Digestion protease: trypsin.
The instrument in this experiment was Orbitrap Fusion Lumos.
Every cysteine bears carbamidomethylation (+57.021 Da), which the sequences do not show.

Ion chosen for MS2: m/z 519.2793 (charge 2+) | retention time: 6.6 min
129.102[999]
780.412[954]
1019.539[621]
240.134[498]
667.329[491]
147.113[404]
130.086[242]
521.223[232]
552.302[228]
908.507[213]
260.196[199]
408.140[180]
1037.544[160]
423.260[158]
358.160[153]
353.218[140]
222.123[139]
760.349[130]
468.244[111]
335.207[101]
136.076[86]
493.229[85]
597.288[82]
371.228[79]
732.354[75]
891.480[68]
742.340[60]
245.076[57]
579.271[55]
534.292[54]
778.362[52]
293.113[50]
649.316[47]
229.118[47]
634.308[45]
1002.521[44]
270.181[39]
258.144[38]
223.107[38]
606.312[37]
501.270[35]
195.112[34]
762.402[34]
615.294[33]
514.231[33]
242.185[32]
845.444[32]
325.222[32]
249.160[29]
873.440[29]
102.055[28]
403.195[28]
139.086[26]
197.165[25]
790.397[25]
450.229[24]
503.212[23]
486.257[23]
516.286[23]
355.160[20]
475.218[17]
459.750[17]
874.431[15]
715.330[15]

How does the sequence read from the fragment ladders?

Precursor m/z = 519.2793, charge = 2+, neutral mass = 1036.544 Da.

For the y series, read from the C-terminus and start from water plus a proton (19.018):
y1 147.113: +128.095 = K
y2 260.196: +113.083 = L/I
y3 423.260: +163.064 = Y
y4 552.302: +129.042 = E
y5 667.329: +115.027 = D
y6 780.412: +113.083 = L/I
y7 908.507: +128.095 = K
Final y -> MH+: 129.04 = E

b ions read from the N-terminal end; the starting point is a proton (1.007):
b2 258.144: +257.137 = tentatively E + K, or R + T, order unknown
b3 371.228: +113.084 = L/I
b4 486.257: +115.029 = D
b5 615.294: +129.037 = E
b6 778.362: +163.068 = Y
Delta mass, final b ion to full peptide (MH+ minus water): 241.18 = tentatively K + L/I, order unknown

The spectrum is assigned to EKLDEYIK, calculated mass 1036.544 Da. Caveat: nothing in these steps tells L from I.

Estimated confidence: near certain, 99%
Fragment matches: 102.055 (a_1+) | 129.102 (y_1-H2O+) | 130.086 (y_1-NH3+) | 136.076 (immonium Y) | 147.113 (y_1+) | 229.118 (internal LD) | 240.134 (b_2-H2O+) | 242.185 (y_2-H2O+) | 245.076 (internal DE) | 258.144 (b_2+) | 260.196 (y_2+) | 293.113 (internal EY) | 353.218 (b_3-H2O+) | 358.160 (internal LDE) | 371.228 (b_3+) | 408.140 (internal DEY) | 423.260 (y_3+) | 468.244 (b_4-H2O+) | 486.257 (b_4+) | 521.223 (internal LDEY) | 534.292 (y_4-H2O+) | 552.302 (y_4+) | 597.288 (b_5-H2O+) | 615.294 (b_5+) | 649.316 (y_5-H2O+) | 667.329 (y_5+) | 760.349 (b_6-H2O+) | 762.402 (y_6-H2O+) | 778.362 (b_6+) | 780.412 (y_6+) | 873.440 (b_7-H2O+) | 891.480 (y_7-NH3+) | 908.507 (y_7+) | 1037.544 (parent+)